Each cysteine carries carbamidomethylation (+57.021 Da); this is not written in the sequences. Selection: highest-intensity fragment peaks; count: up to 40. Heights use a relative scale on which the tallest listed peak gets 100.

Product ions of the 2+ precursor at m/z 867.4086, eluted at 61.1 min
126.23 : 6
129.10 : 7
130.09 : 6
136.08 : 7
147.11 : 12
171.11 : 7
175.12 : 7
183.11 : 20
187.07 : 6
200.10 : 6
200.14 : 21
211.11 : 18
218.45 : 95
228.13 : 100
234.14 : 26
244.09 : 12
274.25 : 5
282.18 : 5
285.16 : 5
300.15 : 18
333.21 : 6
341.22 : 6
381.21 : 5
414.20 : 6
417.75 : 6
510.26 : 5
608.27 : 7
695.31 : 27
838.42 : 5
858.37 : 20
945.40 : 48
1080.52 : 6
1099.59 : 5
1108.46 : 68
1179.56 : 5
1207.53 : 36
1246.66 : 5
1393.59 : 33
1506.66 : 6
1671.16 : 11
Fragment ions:
147.11: y1
234.14: y2
333.21: y3
608.27: y5
695.31: y6
858.37: y7
945.40: y8
1108.46: y9
1207.53: y10
1393.59: y12
1506.66: y13
228.13: b2
341.22: b3
129.10: y1-H2O
130.09: y1-NH3
211.11: b2-NH3
381.21: b4-NH3
510.26: b5-NH3
200.14: a2
171.11: int LG
187.07: int GE
285.16: int NLG
300.15: int LGE
414.20: int NLGE
136.08: imm(Y)
Candidate: LNLGEVYSYSCDVSK (99%)
Modifications: only the fixed ones; Elemental formula: C75H116N18O27S; Calculated monoisotopic mass: 1732.7978 Da; Intensity explained: 72%

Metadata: Organism: Drosophila melanogaster. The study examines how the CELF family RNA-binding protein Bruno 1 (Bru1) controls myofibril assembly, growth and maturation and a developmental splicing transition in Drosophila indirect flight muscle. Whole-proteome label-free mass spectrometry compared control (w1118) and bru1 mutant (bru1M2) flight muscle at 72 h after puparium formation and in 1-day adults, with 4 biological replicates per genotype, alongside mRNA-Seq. Recorded for this sample: material: flight muscle. Proteins were digested with trypsin. Acquired on Q Exactive HF with HCD.